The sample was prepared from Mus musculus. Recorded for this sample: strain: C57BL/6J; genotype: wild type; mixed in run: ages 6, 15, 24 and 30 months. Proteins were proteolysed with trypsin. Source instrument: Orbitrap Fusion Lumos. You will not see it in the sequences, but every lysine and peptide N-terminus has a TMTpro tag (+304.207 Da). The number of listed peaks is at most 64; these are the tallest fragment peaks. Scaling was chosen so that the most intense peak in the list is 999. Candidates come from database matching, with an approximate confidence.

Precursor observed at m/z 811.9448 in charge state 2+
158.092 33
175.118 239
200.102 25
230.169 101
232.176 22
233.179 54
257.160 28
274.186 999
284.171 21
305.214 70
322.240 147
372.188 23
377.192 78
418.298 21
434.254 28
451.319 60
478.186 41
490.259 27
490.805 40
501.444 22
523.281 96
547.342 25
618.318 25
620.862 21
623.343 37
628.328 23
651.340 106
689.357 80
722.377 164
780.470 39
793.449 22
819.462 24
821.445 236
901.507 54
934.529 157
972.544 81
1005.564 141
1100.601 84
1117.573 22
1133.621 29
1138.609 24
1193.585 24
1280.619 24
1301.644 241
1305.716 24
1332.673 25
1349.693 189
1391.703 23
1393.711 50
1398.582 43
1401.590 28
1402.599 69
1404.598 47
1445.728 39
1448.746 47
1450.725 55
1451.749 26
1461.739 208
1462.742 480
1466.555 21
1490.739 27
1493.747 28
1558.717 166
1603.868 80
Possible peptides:
#1 W(diox)QAVLAQTDVR, highly likely
Modifications: dioxidation on W1 | Formula: C65[13C]7H116N18[15N]2O22 | Mass error: +0.1 ppm | Cleavages seen: 9 of 10 | Organism: Mus musculus | Measured neutral mass: 1621.875 Da
Peak identities: [(158.09, "y1-NH3"), (175.12, "y1"), (200.10, "QA internal"), (257.16, "y2-NH3"), (274.19, "y2"), (305.21, "cleaved tag"), (372.19, "y3-NH3"), (490.26, "y4"), (523.28, "b1"), (618.32, "y5"), (623.34, "a2"), (651.34, "b2"), (689.36, "y6"), (722.38, "b3"), (793.45, "a4"), (821.45, "b4"), (901.51, "y8"), (934.53, "b5"), (972.54, "y9"), (1005.56, "b6"), (1100.60, "y10"), (1133.62, "b7"), (1332.67, "b9-NH3"), (1349.69, "b9")]